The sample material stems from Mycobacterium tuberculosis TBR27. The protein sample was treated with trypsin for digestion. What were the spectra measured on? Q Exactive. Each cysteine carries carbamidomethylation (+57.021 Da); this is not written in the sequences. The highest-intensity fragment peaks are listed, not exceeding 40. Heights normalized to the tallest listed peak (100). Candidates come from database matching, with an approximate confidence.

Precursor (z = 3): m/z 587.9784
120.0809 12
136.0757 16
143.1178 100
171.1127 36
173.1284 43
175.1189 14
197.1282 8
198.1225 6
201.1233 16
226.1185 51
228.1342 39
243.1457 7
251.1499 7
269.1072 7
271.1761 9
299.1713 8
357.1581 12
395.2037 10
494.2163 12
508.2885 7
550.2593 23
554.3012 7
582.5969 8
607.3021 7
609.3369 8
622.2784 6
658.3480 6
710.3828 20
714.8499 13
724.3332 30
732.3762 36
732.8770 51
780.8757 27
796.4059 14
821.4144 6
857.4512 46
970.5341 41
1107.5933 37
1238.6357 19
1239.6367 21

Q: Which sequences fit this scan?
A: AVGAPQMHLFTTLGYR
Match probability: 90%
Could also be: none in contention

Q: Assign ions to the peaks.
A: 120.0809: F immonium; 136.0757: Y immonium; 143.1178: a2; 171.1127: b2; 175.1189: y1; 198.1225: PQ-CO internal; 226.1185: PQ internal; 228.1342: b3; 251.1499: HL internal; 269.1072: MH internal; 271.1761: a4; 299.1713: b4; 357.1581: PQM internal; 395.2037: y3; 494.2163: PQMH internal; 508.2885: y4; 554.3012: y9 2+; 607.3021: PQMHL internal; 609.3369: y5; 710.3828: y6; 732.3762: y12 2+; 732.8770: y12 2+ isotope; 796.4059: y14 2+; 857.4512: y7; 970.5341: y8; 1107.5933: y9; 1238.6357: y10; 1239.6367: y10 isotope

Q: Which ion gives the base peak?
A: m/z 143.1178 is labelled a2, which refers to the first 2 residues (AV), charge 1+, minus CO.

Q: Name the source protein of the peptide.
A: Carboxymuconolactone decarboxylase family protein (CAB90_00531, A0A2I7W3M6), residues 33 to 48 (shared; other genes: 1).